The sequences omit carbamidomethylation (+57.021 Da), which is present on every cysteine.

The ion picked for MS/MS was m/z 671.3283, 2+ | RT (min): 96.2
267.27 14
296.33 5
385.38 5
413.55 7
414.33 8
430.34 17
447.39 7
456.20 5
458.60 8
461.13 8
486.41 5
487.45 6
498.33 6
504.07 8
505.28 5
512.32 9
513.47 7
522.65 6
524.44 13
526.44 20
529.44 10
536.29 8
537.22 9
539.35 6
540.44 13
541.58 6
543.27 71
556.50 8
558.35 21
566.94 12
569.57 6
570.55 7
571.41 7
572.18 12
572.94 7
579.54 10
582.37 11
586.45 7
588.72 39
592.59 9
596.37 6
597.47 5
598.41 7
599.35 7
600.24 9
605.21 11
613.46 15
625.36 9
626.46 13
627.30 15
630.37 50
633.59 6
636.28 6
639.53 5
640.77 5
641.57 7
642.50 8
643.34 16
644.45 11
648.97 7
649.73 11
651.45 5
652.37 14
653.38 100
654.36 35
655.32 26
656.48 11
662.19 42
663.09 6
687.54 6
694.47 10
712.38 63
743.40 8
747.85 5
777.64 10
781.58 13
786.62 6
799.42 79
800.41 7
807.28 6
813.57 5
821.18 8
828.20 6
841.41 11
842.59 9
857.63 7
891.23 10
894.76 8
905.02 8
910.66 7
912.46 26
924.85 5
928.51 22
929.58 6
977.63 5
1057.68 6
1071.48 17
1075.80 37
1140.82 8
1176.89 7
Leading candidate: QGPFLSGPGSFTF [99%]
Calculated monoisotopic mass: 1340.6401 Da
Precursor error: +1.4 ppm
Bonds covered: 8 of 12
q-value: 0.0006
Source protein: Membrane protein (MXAN_4134, Q1D4W4)
Species: Myxococcus xanthus
Observed mass: 1340.642 Da
Peak annotations:
y2 267.27
y3 414.33
b4 430.34
b5 543.27
y5 558.35
b6 630.37
y6 655.32
y6 iso1 656.48
p-H2O++ 662.19
b7 687.54
y7 712.38
y8 799.42
y8 iso1 800.41
b9 841.41
y9 912.46
b10 928.51
b10 iso1 929.58

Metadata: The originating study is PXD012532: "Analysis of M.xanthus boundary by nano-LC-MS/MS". Biological source: Myxococcus xanthus DK 1622. Conditions of this sample: strain: DK1622; material: colony cells from interaction zone; medium: CTT agar (1.5%); pairing: wild type with wild type (non-boundary); genotype: wild type. Enzyme used for proteolysis: trypsin. Acquired on LTQ Orbitrap Velos with CID. Fragment tolerance: 0.5 m/z.